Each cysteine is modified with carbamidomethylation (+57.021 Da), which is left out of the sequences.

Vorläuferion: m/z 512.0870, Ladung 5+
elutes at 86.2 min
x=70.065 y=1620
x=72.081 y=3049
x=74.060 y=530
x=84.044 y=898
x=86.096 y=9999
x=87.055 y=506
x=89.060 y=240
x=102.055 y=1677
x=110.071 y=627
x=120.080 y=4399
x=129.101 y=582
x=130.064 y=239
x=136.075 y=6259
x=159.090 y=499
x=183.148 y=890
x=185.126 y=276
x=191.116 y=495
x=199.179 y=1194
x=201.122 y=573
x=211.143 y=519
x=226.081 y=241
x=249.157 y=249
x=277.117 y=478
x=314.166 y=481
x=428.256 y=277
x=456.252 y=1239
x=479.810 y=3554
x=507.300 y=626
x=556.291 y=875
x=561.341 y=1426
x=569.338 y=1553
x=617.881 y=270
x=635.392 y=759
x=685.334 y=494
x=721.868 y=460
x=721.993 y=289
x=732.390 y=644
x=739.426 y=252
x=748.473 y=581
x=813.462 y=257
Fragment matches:
74.060,y1++
507.300,y4
635.392,y5
748.473,y6
479.810,y8++
561.341,y9++
617.881,y10++
739.426,y12++
456.252,b4
569.338,b5
732.390,b6
129.101,y1-H2O
120.080,b2-NH3++
428.256,a4
183.148,internal PI-CO
211.143,internal PI
277.117,internal FE
314.166,internal AEI
70.065,imm P
72.081,imm V
84.044,imm E-H2O
86.096,imm L/I
87.055,imm N
102.055,imm E
136.075,imm Y
Proposed peptide: VRAEIYEAFENIYPILKGFRK
Reliability: 99%
Next best: none close
Chemical formula: C121H186N30O31
Monoisotopic mass: 2555.3900 Da
Intensity explained: 86%
Protein: TATA-box-binding protein (TBP, P20226)
Residues: 317-337
Observed mass: 2555.399 Da
Order taken from the database: V1-E4, E7-F9, E10-N11, P14-I15, G18-R20

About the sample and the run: In terms of species, the sample is from Homo sapiens. Conditions of this sample: strain: U2OS; material: cells; method: SILAC labelling, Q Exactive. The protease used was trypsin. Ion dissociation was performed by HCD.